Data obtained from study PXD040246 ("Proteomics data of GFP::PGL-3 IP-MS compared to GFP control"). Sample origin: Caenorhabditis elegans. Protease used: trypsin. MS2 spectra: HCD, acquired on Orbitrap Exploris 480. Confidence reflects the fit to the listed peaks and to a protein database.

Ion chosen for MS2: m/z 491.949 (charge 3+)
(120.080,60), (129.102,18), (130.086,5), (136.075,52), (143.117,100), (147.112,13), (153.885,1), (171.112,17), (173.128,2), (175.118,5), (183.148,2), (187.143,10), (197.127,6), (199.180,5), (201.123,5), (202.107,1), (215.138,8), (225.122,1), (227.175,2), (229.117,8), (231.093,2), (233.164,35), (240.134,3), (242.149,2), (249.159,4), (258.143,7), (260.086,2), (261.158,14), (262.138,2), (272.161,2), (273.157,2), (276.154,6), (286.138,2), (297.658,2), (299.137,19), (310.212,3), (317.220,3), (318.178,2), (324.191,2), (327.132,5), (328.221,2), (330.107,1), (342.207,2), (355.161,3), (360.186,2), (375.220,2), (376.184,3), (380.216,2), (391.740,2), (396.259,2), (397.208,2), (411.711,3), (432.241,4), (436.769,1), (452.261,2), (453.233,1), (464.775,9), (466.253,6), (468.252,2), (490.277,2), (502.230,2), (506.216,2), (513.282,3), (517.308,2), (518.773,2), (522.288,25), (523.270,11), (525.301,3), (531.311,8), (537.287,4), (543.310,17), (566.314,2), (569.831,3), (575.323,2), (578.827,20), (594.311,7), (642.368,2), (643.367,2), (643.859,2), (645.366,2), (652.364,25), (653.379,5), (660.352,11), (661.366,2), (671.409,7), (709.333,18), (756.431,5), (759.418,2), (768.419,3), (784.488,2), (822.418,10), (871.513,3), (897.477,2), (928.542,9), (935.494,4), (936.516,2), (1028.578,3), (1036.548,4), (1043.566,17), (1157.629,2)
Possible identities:
1) GIFLDGSIKPAVEK - confident, 99%
Modifications: none
Formula: C68H112N16O20
Bond coverage: 12 of 13
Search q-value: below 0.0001
Protein's organism: Caenorhabditis elegans
What each peak is:
120.08	immonium F
129.10	y1-H2O
130.09	y1-NH3
143.12	a2
147.11	y1
171.11	b2
173.13	int SI-CO
201.12	int SI
229.12	int LD
233.16	int IF-CO
258.14	y2-H2O
260.09	int DGS
261.16	int IF
272.16	y5 2+
276.15	y2
286.14	int LDG
318.18	b3
375.22	y3
376.18	int FLD
396.26	int KPAV
397.21	int PAVE
464.78	y9 2+
513.28	y10-H2O 2+
522.29	y10 2+
525.30	y5-H2O
543.31	y5
569.83	y11-H2O 2+
578.83	y11 2+
643.37	y12-H2O 2+
643.86	y12-NH3 2+
652.36	y12 2+
671.41	y6
784.49	y7
871.51	y8
928.54	y9
1028.58	b10
1043.57	y10